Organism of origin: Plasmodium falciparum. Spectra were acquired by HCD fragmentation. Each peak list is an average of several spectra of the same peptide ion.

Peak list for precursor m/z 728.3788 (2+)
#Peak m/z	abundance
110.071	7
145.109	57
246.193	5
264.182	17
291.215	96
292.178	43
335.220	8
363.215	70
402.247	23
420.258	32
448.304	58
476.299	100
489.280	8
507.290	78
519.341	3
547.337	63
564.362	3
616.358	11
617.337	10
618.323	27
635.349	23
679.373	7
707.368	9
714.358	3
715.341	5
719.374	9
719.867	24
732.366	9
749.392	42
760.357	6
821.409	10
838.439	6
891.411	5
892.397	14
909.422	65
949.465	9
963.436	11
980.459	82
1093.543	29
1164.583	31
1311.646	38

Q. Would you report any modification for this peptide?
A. Yes, namely an iTRAQ 4-plex tag on the N-terminus, carbamidomethylation on C5 and an iTRAQ 4-plex tag on K10.

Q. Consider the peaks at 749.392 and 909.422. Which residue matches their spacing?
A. The gap amounts to 160.030; the matching residue is cysteine (C) with carbamidomethylation at residue mass 160.031.

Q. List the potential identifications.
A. (+144.10)-FALAC(+57.02)NQSEK(+144.10) (confidence 99%)

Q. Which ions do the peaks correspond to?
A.
b3 476.299
y1 291.215
y7 980.459
y3 507.290
b2 363.215
y6 909.422
b4 547.337
a3 448.304
tag ion 145.109
b1 292.178
y5 749.392
y2 420.258
y9 1164.583
y8 1093.543
y4-NH3 618.323
precursor-NH3^2+ 719.867
y4 635.349
y2-H2O 402.247
a1 264.182
y6-NH3 892.397
y7-NH3 963.436
b6 821.409
y4-H2O 617.337
b7 949.465
b5 707.368
y5-NH3 732.366
precursor-H2O^2+ 719.374
a2 335.220
y3-H2O 489.280
a5 679.373
y6-H2O 891.411
a4 519.341

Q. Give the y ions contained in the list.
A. y1, y2, y3, y4, y5, y6, y7, y8 and y9.

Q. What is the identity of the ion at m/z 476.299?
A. The ion b3 gives the peak at m/z 476.299; it corresponds to the first 3 residues (FAL), charge 1+.